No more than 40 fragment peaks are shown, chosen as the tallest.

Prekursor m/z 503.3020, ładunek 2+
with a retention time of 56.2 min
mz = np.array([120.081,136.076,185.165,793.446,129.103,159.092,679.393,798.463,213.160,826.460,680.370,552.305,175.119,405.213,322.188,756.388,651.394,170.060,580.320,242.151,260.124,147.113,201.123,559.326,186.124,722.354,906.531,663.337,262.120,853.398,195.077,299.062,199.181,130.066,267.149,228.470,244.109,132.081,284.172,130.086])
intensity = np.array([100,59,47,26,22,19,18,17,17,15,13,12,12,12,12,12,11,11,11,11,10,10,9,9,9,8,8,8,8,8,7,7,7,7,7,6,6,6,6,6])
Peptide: VLIQYLEK [0.99]
PTMs: none; Elemental formula: C48H80N10O13; Intensity explained: 39%; Bonds covered: 5 of 7; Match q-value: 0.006; Source protein: Integrator complex subunit 6-like (INTS6L, Q5JSJ4); Protein positions: 831-838; Protein's organism: Homo sapiens; Neutral mass: 1004.589 Da; Stretches of unproven order: Y5-E7
Peak identities:
147.113: y1
552.305: y4
680.370: y5
793.446: y6
906.531: y7
213.160: b2
129.103: y1-H2O
130.086: y1-NH3
663.337: y5-NH3
185.165: a2
405.213: IQY internal
136.076: Y immonium

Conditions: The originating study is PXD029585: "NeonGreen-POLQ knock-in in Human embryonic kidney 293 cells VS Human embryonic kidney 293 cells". Taxon: Homo sapiens. Pull-down of endogenously NeonGreen-tagged DNA polymerase theta (Polθ) from nuclear extracts of HEK-293T knock-in cells to identify its binding partners, compared with the same beads incubated in extracts of untagged parental HEK cells. The study addresses how Polθ repairs DNA double-strand breaks in mitosis and interacts with homologous recombination proteins; three independent experiments were analysed. Sample conditions: strain: HEK-293T; material: nuclear extract; extract: mNeonGreen-Trap immunoprecipitation. The proteins had been digested by trypsin. Mass spectrometer: Orbitrap Exploris 480. Fragmentation method: HCD.